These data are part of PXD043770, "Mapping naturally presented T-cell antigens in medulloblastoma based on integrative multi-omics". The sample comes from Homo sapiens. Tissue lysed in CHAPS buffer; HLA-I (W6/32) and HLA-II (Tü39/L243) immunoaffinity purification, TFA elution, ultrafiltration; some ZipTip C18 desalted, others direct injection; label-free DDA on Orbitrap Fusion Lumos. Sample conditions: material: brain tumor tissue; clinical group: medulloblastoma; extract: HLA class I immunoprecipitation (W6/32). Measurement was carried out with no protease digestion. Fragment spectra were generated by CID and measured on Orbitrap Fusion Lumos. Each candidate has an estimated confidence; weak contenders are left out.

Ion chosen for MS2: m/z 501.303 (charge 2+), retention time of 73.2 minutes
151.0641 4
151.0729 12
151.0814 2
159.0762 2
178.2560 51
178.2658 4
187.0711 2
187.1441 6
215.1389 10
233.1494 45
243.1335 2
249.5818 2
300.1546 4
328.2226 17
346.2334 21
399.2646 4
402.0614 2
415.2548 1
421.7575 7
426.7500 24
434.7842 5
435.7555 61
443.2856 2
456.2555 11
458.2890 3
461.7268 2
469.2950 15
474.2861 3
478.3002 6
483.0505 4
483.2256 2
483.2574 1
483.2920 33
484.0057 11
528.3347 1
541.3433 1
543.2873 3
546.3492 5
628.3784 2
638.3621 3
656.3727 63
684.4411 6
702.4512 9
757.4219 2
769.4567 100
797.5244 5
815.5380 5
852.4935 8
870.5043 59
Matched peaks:
159.0762 a2
187.0711 b2
215.1389 y2-H2O
233.1494 y2
300.1546 b3
328.2226 y3-H2O
346.2334 y3
399.2646 y7-H2O++
415.2548 internal-SILT
426.7500 b8-H2O++
434.7842 y8-H2O++
435.7555 b8++
456.2555 b4
528.3347 y5-H2O
543.2873 b5
546.3492 y5
628.3784 a6
638.3621 b6-H2O
656.3727 b6
684.4411 y6-H2O
702.4512 y6
769.4567 b7
797.5244 y7-H2O
815.5380 y7
852.4935 b8-H2O
870.5043 b8
Best candidate: DALRSILTI
How sure: very strong, 99%
Mods: none | Elemental formula: C44H80N12O14 | Monoisotopic mass: 1000.5917 Da | Matched intensity: 73% | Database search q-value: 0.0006 | Protein match: Methionine--tRNA ligase, cytoplasmic (MARS1, P56192) | Location: 703-711 | Order taken from the database: D1-A2